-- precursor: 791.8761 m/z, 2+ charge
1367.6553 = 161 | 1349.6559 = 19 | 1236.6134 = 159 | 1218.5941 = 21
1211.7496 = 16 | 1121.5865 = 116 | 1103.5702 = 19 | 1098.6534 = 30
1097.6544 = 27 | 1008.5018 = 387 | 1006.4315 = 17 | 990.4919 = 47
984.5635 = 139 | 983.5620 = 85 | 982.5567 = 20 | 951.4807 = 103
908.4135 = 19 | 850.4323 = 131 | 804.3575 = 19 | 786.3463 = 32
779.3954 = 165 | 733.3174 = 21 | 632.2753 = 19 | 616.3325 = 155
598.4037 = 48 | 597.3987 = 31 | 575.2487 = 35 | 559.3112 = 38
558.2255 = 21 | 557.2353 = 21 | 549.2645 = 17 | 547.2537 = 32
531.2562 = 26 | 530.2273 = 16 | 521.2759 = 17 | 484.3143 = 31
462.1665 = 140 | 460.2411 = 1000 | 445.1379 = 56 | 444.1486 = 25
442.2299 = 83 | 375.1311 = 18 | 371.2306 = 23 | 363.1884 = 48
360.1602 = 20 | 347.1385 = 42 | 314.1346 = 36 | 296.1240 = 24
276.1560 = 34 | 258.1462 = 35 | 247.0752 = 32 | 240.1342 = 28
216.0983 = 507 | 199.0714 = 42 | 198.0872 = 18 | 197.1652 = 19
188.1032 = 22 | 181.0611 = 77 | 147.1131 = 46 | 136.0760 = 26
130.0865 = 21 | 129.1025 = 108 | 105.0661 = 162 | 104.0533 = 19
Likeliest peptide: SQMDLGTAYGVPSEK
Assignment confidence: 0.99
Alternative assignments: none close
PTMs: none; Calculated mass: 1581.7345 Da; Intensity explained: 83%; From protein: Glutamate-1-semialdehyde 2,1-aminomutase (hemL, Q6M0P5); Position in protein: 80-94
Fragment ions:
1367.6553 = 161 y13+ | 1349.6559 = 19 y13-H2O+ | 1236.6134 = 159 y12+ | 1218.5941 = 21 y12-H2O+
1211.7496 = 16 n/a | 1121.5865 = 116 y11+ | 1103.5702 = 19 y11-H2O+ | 1098.6534 = 30 n/a
1097.6544 = 27 n/a | 1008.5018 = 387 y10+ | 1006.4315 = 17 b10-H2O+ | 990.4919 = 47 y10-H2O+
984.5635 = 139 n/a | 983.5620 = 85 n/a | 982.5567 = 20 n/a | 951.4807 = 103 y9+
908.4135 = 19 n/a | 850.4323 = 131 y8+ | 804.3575 = 19 b8+ | 786.3463 = 32 b8-H2O+
779.3954 = 165 y7+ | 733.3174 = 21 b7+ | 632.2753 = 19 b6+ | 616.3325 = 155 y6+
598.4037 = 48 n/a | 597.3987 = 31 n/a | 575.2487 = 35 b5+ | 559.3112 = 38 y5+
558.2255 = 21 b5-NH3+ | 557.2353 = 21 b5-H2O+ | 549.2645 = 17 n/a | 547.2537 = 32 a5+
531.2562 = 26 n/a | 530.2273 = 16 n/a | 521.2759 = 17 n/a | 484.3143 = 31 n/a
462.1665 = 140 b4+ | 460.2411 = 1000 y4+ | 445.1379 = 56 b4-NH3+ | 444.1486 = 25 n/a
442.2299 = 83 y4-H2O+ | 375.1311 = 18 internal QMD | 371.2306 = 23 n/a | 363.1884 = 48 y3+
360.1602 = 20 internal MDL | 347.1385 = 42 b3+ | 314.1346 = 36 internal PSE | 296.1240 = 24 internal PSE-H2O
276.1560 = 34 y2+ | 258.1462 = 35 y2-H2O+ | 247.0752 = 32 internal MD | 240.1342 = 28 n/a
216.0983 = 507 b2+ | 199.0714 = 42 b2-NH3+ | 198.0872 = 18 b2-H2O+ | 197.1652 = 19 n/a
188.1032 = 22 a2+ | 181.0611 = 77 n/a | 147.1131 = 46 y1+ | 136.0760 = 26 imm Y
130.0865 = 21 y1-NH3+ | 129.1025 = 108 y1-H2O+ | 105.0661 = 162 n/a | 104.0533 = 19 imm M

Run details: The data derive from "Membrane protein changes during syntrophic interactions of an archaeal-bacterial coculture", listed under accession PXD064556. Species listed for the study: Nitratidesulfovibrio vulgaris str. Hildenborough and Methanococcus maripaludis S2. Sample details: treatment: monoculture; material: whole cells; medium: CCMA medium, anaerobic, 37 °C; time: stationary phase. Enzyme used for proteolysis: trypsin. Data were collected with HCD fragmentation on Orbitrap Exploris 480.